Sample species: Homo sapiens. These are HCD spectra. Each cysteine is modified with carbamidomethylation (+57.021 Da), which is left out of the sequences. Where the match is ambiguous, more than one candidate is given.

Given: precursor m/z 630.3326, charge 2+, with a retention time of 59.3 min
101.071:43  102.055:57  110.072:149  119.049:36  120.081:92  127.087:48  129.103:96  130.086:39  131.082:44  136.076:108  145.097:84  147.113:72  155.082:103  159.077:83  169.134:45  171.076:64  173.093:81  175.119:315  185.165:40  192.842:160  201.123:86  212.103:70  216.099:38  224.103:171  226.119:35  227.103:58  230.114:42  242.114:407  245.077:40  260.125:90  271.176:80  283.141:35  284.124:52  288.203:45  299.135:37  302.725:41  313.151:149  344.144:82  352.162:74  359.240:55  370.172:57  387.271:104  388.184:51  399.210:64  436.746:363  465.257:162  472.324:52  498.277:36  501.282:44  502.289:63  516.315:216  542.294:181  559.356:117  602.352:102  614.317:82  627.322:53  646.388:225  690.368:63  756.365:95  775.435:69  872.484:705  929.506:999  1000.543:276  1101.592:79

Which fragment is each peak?
175.119 -> y1; 288.203 -> y2; 359.240 -> y3; 472.324 -> y4; 559.356 -> y5; 646.388 -> y6; 775.435 -> y7; 872.484 -> y8; 436.746 -> y8++; 929.506 -> y9; 465.257 -> y9++; 1000.543 -> y10; 1101.592 -> y11; 159.077 -> b2; 260.125 -> b3; 388.184 -> b5; 271.176 -> y2-NH3; 542.294 -> y11-H2O++; 242.114 -> b3-H2O; 313.151 -> b4-H2O; 370.172 -> b5-H2O; 131.082 -> a2; 127.087 -> int(GP-CO); 145.097 -> int(TA-CO); 155.082 -> int(GP); 173.093 -> int(TA); 201.123 -> int(SL); 212.103 -> int(TAG-H2O); 226.119 -> int(AGP); 227.103 -> int(PE); 230.114 -> int(TAG); 284.124 -> int(GPE); 102.055 -> immonium E

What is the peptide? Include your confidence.
ASTAGPESSLALR (prob. 99%)

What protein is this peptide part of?
Scavenger receptor cysteine-rich domain-containing protein DMBT1 (DMBT1, Q9UGM3), residues 352 to 364.